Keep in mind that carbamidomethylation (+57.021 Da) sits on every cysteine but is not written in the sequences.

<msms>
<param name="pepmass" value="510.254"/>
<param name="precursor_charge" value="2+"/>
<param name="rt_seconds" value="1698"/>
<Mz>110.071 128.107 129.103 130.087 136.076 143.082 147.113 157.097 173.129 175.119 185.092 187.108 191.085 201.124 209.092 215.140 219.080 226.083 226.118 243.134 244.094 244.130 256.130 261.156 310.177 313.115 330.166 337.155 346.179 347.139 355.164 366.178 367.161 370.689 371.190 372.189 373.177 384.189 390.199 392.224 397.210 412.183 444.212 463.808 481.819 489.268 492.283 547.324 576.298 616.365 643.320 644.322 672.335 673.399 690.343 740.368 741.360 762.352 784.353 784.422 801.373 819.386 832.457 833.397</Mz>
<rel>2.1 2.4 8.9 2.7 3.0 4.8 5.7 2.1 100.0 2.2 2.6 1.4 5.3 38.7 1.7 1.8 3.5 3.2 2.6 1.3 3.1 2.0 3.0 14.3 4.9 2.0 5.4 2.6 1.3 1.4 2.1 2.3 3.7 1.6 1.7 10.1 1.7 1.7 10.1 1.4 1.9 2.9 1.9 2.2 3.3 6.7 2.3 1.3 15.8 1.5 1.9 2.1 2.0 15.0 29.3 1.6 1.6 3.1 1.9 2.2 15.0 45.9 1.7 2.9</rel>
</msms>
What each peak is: y1-H2O+ = 129.103 | y1-NH3+ = 130.087 | y1+ = 147.113 | a2+ = 173.129 | internal-SV = 187.108 | b2+ = 201.124 | internal-LE-CO = 215.140 | internal-EN-H2O = 226.083 | internal-LE = 243.134 | internal-EN = 244.094 | y2-NH3+ = 244.130 | y2+ = 261.156 | b3+ = 330.166 | y3-H2O+ = 372.189 | y3-NH3+ = 373.177 | y3+ = 390.199 | b4+ = 444.212 | y4+ = 489.268 | y5+ = 576.298 | y6-H2O+ = 672.335 | y6+ = 690.343 | y7-H2O+ = 801.373 | y7+ = 819.386
Proposed peptides: {"SLENSVENK": "high, 99%"}
Modifications: none
Share of listed intensity explained: 75%
Backbone bonds with an ion: 7 of 8
Taxon: Homo sapiens
Residues whose order the peaks leave open: S1-L2

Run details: Source organism: Homo sapiens. The proteins had been digested by trypsin. Dissociation method: HCD.